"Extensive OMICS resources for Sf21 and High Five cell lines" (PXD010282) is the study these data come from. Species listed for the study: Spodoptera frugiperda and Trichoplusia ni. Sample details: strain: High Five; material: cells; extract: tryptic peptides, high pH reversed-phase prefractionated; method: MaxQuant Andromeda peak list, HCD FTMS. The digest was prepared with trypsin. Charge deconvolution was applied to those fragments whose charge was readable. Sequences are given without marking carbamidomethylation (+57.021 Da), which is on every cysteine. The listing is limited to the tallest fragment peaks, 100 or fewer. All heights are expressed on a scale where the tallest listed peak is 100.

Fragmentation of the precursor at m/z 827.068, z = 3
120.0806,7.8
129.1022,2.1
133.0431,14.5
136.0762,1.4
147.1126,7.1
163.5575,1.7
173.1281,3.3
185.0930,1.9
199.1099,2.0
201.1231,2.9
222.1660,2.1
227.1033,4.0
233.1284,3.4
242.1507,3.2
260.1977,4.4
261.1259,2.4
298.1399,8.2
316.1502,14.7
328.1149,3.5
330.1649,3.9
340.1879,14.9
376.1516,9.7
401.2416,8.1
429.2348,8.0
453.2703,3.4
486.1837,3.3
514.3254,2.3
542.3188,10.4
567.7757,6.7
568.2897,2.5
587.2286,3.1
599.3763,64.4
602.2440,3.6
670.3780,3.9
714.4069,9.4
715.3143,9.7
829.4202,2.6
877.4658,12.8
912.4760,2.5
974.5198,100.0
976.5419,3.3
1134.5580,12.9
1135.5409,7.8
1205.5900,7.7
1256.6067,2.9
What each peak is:
- 147.11: y1
- 260.20: y2
- 599.38: y5
- 714.41: y6
- 877.47: y7
- 974.52: y8
- 1134.56: y9
- 567.78: y9++
- 1205.59: y10
- 201.12: b2
- 316.15: b3
- 429.23: b4
- 542.32: b5
- 670.38: b6
- 129.10: y1-H2O
- 298.14: b3-H2O
- 912.48: b9-NH3
- 1256.61: b12-H2O
- 173.13: a2
- 401.24: a4
- 514.33: a5
- 199.11: PE-CO internal
- 227.10: PE internal
- 233.13: PY-CO internal
- 242.15: LQ internal
- 261.13: PY internal
- 330.16: TDL internal
- 340.19: PEL internal
- 376.15: PYD internal
- 453.27: PELL internal
- 602.24: PYDPE internal
- 133.04: imm(C(cam))
- 136.08: imm(Y)
Candidate: VTDLLQGTTDETACPYDPELLK (99%)
Modified residues: only the fixed ones; Elemental formula: C107H171N25O40S; Theoretical neutral mass: 2478.1836 Da; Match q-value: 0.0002; Protein's organism: Trichoplusia ni; Precursor neutral mass: 2478.182 Da; Order not fixed by the main ion series: V1-T2, G7-T12, P18-L20